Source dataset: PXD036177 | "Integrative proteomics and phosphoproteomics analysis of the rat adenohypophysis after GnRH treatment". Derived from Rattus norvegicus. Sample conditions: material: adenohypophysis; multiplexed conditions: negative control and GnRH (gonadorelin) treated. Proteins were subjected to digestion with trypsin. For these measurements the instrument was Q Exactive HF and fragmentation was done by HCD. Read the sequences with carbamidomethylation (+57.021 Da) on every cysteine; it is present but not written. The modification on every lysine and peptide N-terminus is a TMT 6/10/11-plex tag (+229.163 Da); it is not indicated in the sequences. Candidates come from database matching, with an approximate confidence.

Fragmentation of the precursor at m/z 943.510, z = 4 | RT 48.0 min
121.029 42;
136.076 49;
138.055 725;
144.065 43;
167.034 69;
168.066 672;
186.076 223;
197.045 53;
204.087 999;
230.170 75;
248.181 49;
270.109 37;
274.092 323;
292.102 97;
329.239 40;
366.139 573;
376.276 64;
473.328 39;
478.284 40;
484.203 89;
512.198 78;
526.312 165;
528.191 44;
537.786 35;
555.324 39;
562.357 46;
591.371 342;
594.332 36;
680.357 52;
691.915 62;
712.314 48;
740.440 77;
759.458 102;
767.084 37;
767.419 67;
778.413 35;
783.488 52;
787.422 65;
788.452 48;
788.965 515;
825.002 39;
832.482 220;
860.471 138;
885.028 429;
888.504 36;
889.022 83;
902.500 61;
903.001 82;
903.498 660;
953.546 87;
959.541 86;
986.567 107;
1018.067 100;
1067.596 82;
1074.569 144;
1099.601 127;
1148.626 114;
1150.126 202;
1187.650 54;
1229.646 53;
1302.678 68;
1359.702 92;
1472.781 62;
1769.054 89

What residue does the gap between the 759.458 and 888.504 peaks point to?
A residue mass of 129.043, that of glutamate (E), matches the observed gap of 129.046.

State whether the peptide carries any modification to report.
Modifications to report: none.

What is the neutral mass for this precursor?
3770.011 Da, calculated as (m/z − 1.00728) × 4.

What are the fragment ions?
376.276: y1, 759.458: y5, 888.504: y6, 691.915: y8++, 740.440: y9++, 788.965: y10++, 526.312: y10+++, 832.482: y11++, 555.324: y11+++, 889.022: y12++, 953.546: y13++, 1018.067: y14++, 1099.601: y15++, 1150.126: y16++, 767.084: y16+++, 478.284: b2, 591.371: b3, 860.471: b6, 959.541: b7, 1074.569: b8, 1187.650: b9, 1302.678: b10, 1359.702: b11, 1472.781: b12, 270.109: int. PGD, 484.203: int. PGDVD, 136.076: Imm-Y, 230.170: whole tag, 767.419: y16+++ iso1

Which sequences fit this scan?
FTLPGDVDLDGITYEELSPPHKEPAQSK - near certain

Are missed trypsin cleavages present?
The count is 1, after K22.

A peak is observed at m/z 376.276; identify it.
You are looking at y1 at m/z 376.276, which corresponds to the last residue (K), charge 1+.